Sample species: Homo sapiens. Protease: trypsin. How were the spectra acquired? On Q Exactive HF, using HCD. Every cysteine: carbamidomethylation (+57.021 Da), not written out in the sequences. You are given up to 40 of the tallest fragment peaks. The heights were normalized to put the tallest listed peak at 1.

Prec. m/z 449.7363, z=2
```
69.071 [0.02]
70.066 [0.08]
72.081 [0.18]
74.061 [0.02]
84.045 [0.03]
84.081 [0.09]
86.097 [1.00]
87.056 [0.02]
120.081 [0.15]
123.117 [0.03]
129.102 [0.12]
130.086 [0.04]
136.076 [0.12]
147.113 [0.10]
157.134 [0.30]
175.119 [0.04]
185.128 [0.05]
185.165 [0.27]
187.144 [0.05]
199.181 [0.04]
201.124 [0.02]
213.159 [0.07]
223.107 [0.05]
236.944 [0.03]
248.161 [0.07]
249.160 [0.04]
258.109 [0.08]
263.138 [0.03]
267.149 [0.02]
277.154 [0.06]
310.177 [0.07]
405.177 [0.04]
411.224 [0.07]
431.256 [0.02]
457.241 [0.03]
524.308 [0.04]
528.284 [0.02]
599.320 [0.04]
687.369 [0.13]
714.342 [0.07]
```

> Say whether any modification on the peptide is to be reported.
The answer is no.

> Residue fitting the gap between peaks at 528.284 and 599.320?
The difference is 71.036, which corresponds to alanine (A), residue mass 71.037.

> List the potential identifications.
#1 ALDAAFYK	confident, 99%

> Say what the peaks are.
86.10 → imm L/I
157.13 → a2
120.08 → imm F
129.10 → y1-H2O
136.08 → imm Y
147.11 → y1
84.08 → imm K-NH3
258.11 → int(DAA)
714.34 → y6
310.18 → y2
185.13 → b2
130.09 → y1-NH3
599.32 → y5
405.18 → int(DAAF)
457.24 → y3
528.28 → y4

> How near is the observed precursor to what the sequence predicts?
The deviation from the calculated m/z of 449.7371 is -1.7 ppm.

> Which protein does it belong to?
RNA-binding protein RO60 (RO60, P10155), residues 352 to 359.

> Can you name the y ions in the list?
y1, y2, y3, y4, y5 and y6.

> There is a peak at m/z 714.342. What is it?
The peak at m/z 714.342 is y6: the last 6 residues (DAAFYK), charge 1+.